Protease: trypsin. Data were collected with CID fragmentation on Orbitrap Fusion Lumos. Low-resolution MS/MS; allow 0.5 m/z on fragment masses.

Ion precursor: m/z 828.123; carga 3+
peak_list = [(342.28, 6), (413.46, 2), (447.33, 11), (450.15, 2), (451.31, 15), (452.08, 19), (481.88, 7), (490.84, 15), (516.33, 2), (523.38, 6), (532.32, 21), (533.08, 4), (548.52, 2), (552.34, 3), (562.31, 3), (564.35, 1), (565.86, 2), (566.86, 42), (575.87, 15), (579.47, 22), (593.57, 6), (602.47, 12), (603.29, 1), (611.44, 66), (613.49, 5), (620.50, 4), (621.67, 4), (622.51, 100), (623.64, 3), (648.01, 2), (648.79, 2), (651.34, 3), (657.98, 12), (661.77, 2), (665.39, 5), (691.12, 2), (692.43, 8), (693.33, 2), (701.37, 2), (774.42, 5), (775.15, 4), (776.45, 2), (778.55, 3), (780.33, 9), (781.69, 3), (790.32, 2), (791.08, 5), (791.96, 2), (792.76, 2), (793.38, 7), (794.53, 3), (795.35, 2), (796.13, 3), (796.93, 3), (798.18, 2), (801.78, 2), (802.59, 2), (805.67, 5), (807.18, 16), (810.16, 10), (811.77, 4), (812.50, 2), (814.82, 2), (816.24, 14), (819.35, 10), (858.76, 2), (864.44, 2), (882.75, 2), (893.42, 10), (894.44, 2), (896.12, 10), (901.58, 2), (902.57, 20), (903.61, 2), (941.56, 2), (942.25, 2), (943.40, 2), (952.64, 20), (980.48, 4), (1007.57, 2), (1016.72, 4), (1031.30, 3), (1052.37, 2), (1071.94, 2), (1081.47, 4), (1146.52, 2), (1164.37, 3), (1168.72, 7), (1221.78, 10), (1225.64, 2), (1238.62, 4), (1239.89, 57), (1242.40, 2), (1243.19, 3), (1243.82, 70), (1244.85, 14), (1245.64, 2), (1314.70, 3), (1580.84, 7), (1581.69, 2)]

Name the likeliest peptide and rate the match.
[TMTpro]-TSSAELSTSAPDEPLLQK[TMTpro] (high, 99%)

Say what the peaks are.
b6^2 447.33
y1 451.31
y5^2 452.08
b7^2 490.84
y6^2 516.33
a3 552.34
b9-18^2 575.87
y2 579.47
b10-18^2 611.44
b10^2 620.50
y8^2 622.51
b4 651.34
y9^2 657.98
y3 692.43
y3 isotope 693.33
b5 780.33
b13^2 791.08
y4 805.67
b6 893.42
b6 isotope 894.44
b15^2 896.12
y5 902.57
y5 isotope 903.61
b7 980.48
b17^2 1016.72
b8 1081.47
b9 1168.72
y8-18 1225.64
b10 1239.89
y8 1243.82
y8 isotope 1244.85
y9 1314.70
b13 1580.84
b13 isotope 1581.69

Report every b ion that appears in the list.
b4, b5, b6, b7, b8, b9, b10, b13, b15 and b17.

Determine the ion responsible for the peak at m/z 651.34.
Peak m/z 651.34 -> b4: the first 4 residues (TSSA), charge 1+.

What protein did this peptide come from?
Serine/threonine-protein kinase D1 (PRKD1, Q15139), residues 217 to 234.